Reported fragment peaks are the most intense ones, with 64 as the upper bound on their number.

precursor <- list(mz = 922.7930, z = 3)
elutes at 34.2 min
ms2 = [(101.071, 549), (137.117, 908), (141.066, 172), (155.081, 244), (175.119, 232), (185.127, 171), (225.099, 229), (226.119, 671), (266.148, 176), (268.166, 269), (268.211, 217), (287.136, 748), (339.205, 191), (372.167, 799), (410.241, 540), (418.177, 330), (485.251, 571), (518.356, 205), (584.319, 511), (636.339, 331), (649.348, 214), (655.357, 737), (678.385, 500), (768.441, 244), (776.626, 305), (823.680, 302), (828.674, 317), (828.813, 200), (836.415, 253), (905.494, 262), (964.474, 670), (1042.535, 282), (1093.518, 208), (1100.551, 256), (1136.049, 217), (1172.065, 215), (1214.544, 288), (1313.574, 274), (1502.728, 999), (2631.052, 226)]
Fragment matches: 185.127 y1 | 410.241 y3 | 636.339 y5 | 836.415 y7 | 964.474 y9 | 1093.518 y10 | 1502.728 y15 | 1042.535 y21++ | 268.166 b3 | 339.205 b4 | 226.119 int(GPA) | 101.071 immonium Q
Rank 1: LGPASAADTGSEAK(+8)PGALAEGAAEPEPQR(+10), very likely, 90%
Mods: a heavy SILAC label on K14 and a heavy SILAC label on R29
Chemical formula: C103[13C]12H186N28[15N]6O44
Bonds covered: 10 of 28
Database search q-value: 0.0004
Measured neutral mass: 2765.357 Da

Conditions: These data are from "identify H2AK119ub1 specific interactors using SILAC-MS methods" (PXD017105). Species of origin: Homo sapiens. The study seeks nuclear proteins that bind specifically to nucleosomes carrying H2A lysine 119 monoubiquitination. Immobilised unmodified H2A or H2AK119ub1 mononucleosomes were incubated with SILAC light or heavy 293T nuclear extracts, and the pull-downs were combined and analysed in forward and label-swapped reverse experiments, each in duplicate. Sample details: strain: HEK293T; material: nuclear extract pull-down; extract: mononucleosome pull-down, in-gel digest; bait: H2AK119ub1 mononucleosome and unmodified H2A mononucleosome mixed. Digest: trypsin. Fragmentation was carried out by HCD, with Q Exactive as the instrument.